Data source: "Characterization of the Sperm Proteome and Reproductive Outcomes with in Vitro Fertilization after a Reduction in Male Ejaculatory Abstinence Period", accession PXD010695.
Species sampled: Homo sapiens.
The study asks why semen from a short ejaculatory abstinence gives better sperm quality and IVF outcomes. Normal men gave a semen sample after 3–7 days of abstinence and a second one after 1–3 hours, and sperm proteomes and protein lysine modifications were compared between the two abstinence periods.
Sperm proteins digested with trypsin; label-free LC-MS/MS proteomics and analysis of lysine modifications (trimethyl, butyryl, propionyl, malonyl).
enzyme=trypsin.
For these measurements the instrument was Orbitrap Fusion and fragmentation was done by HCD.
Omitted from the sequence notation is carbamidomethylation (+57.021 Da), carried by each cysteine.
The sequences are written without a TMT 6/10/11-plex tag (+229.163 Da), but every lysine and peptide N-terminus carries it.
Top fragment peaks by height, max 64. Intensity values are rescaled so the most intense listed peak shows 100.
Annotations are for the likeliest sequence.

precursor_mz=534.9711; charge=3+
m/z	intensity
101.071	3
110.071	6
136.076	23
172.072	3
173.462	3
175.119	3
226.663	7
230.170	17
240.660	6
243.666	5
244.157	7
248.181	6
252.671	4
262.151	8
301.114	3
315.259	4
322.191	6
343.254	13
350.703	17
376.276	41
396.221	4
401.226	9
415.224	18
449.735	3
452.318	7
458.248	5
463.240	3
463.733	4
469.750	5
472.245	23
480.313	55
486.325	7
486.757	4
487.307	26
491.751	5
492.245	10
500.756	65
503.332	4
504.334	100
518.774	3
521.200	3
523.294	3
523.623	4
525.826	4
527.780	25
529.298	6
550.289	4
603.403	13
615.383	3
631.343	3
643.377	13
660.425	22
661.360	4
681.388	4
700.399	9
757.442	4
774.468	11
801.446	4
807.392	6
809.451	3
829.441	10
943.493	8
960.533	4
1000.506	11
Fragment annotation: y1 +K = 376.276; y2 +Q = 504.334; y2++ = 252.671; y3 +V = 603.403; y4 +G = 660.425; y5 +N = 774.468; y7 +GE = 960.533; b1 +L = 343.254; b2 +H = 480.313; b2++ = 240.660; b3 +Y = 643.377; b3++ = 322.191; b4 +G = 700.399; b4++ = 350.703; b5 +E = 829.441; b5++ = 415.224; b6 +N = 943.493; b6++ = 472.245; b7 +G = 1000.506; b7++ = 500.756; b8++ +V = 550.289; y2-H2O = 486.325; y2-NH3 = 487.307; y2-NH3++ = 244.157; y5-NH3 = 757.442; b6-H2O++ = 463.240; b6-NH3++ = 463.733; b7-H2O++ = 491.751; b7-NH3++ = 492.245; a1 = 315.259; a2 = 452.318; a3 = 615.383; a5 = 801.446; p-NH3+++ = 529.298; internal-NG = 172.072; internal-GEN = 301.114; Imm-Q = 101.071; Imm-H = 110.071; Imm-Y = 136.076; intact tag = 230.170
Best hit: LHYGENGVQK (prob. 99%)
Intensity explained: 82%
Backbone bonds with an ion: 9 of 9
Protein match: Semenogelin-1 (SEMG1, P04279)
Taxon: Homo sapiens
Neutral mass: 1601.891 Da
Order not shown by the fragments: none